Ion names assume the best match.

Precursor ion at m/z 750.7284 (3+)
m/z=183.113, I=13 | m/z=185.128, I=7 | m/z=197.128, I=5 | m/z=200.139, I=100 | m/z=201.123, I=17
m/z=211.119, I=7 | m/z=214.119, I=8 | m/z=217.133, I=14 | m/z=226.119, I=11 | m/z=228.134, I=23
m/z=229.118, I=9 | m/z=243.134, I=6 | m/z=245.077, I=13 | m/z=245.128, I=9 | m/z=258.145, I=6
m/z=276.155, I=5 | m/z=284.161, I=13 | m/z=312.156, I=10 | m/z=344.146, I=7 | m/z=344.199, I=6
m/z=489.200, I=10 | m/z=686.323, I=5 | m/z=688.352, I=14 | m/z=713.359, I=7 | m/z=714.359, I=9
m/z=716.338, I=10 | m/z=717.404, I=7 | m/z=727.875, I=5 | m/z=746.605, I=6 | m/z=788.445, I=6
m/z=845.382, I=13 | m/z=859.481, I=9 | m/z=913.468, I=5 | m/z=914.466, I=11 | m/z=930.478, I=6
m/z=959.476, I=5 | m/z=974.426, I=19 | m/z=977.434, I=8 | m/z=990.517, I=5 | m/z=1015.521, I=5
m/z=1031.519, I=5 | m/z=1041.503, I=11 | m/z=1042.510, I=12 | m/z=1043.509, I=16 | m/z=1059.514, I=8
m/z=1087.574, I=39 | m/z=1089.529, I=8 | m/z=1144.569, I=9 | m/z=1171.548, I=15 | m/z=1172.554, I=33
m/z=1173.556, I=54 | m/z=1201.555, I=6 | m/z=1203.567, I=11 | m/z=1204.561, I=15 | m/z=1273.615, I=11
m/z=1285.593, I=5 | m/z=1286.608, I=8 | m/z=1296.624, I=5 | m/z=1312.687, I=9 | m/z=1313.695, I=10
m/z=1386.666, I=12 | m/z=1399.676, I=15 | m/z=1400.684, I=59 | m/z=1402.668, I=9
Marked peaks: 201.123 [a2], 229.118 [b2], 312.156 [b3-H2O], 717.404 [y6], 788.445 [y7], 859.481 [y8], 990.517 [y9], 1087.574 [y10], 1312.687 [y12], 1313.695 [y12 isotope]
Call: IDTPALAQQPQPMAAQVFAPR (0.90)
Molecular formula: C100H160N28O29S
Calculated mass: 2249.1627 Da
Precursor mass error: +0.3 ppm
Matched intensity: 14%
Bonds covered: 7 of 20
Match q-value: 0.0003
Species: Chaetomium thermophilum

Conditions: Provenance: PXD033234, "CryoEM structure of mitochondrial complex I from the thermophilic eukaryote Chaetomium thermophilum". The biological material was derived from Thermochaetoides thermophila. Conditions of this sample: material: purified mitochondrial complex I. Enzymatic digestion was performed using trypsin. Acquisition details: instrument Orbitrap Fusion Lumos, fragmentation HCD.